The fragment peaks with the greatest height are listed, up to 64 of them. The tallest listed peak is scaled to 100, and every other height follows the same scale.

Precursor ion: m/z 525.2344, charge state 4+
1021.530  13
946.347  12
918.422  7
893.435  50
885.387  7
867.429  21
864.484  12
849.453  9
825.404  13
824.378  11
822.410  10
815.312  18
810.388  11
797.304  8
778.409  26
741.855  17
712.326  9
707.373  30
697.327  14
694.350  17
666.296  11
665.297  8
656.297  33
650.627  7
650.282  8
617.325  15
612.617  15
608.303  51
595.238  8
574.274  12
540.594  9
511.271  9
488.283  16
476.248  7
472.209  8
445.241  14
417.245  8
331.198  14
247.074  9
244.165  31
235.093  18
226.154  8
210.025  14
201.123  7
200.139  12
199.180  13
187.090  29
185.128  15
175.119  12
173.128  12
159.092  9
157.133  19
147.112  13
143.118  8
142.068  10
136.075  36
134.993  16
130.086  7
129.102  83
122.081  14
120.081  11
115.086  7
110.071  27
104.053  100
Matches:
1. MMDTHGSWMKDAVYNSPK (0.99)
Modified residues: none; Chemical formula: C90H136N24O28S3; Mass error: -1.6 ppm; From protein: Olfactomedin-like protein 1 (OLFML1, Q6UWY5); Location: 157-174; Order taken from the database: G6-W8
Annotated peaks:
y1 +K 147.11
y2 +P 244.17
y3 +S 331.20
y4 +N 445.24
y5 +Y 608.30
y6 +V 707.37
y7 +A 778.41
y8 +D 893.44
y9 +K 1021.53
y9++ 511.27
y13++ 741.86
y14++ +H 810.39
y14+++ 540.59
y15+++ +T 574.27
y16++ +D 918.42
y16+++ 612.62
y17+++ +M 656.30
b8 946.35
y1-H2O 129.10
y1-NH3 130.09
y2-H2O 226.15
a2 235.09
int. MD 247.07
immonium M 104.05
immonium H 110.07
immonium Y 136.08
immonium W 159.09

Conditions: Sample species: Homo sapiens. Sample details: run type: fraction series; material: ureter tissue; clinical group: healthy; extract: whole tissue protein extract, OFFGel isoelectric focusing prefractionation, tryptic digest; method: Q Exactive, 120 min reversed-phase gradient, DDA; fraction: OFFGel fraction 8. Digestion of the proteins employed trypsin. Frag. method: HCD.